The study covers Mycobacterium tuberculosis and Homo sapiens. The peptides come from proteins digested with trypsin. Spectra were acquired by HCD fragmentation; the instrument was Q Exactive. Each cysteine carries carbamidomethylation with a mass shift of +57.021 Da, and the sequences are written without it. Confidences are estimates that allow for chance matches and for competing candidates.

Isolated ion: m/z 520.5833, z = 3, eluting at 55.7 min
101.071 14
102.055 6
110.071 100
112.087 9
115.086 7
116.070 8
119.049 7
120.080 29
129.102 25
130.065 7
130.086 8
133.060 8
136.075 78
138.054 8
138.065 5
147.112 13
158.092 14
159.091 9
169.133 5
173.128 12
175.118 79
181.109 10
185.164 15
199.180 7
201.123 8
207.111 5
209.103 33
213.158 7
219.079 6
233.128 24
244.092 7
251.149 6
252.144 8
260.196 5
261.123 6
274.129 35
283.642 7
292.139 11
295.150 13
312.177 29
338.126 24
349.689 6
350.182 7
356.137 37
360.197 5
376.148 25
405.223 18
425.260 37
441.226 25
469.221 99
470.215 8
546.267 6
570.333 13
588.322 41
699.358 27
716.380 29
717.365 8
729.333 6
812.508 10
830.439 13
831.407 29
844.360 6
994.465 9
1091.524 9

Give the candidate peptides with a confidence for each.
HAM(+15.99)LPYDQYLHR
How sure: firm

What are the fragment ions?
110.071  imm. H
469.221  b4
175.118  y1
136.075  imm. Y
588.322  y4
425.260  y3
356.137  b3
209.103  b2
716.380  y5
831.407  y6
312.177  y2
699.358  y5-NH3
441.226  a4
376.148  int PYD
338.126  b3-H2O
233.128  int PY-CO
405.223  b4-CH4SO
158.092  y1-NH3
101.071  imm. Q
295.150  y2-NH3
292.139  b3-CH4SO
181.109  a2
994.465  y7
112.087  imm. R-NH3
1091.524  y8
350.182  y5-NH3 2+
283.642  b5 2+
244.092  int DQ
729.333  b6
844.360  b7
261.123  int PY
219.079  int AM(+15.99)
251.149  int LH
546.267  y8 2+

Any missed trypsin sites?
The peptide contains none.

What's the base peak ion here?
The identity of the m/z 110.071 peak is imm. H: the immonium ion of histidine.

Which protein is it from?
Glucose-6-phosphate isomerase (GPI, P06744, Homo sapiens), residues 336 to 347.

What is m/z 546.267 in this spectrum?
m/z 546.267 is labelled y8 2+, which refers to the last 8 residues (PYDQYLHR), charge 2+.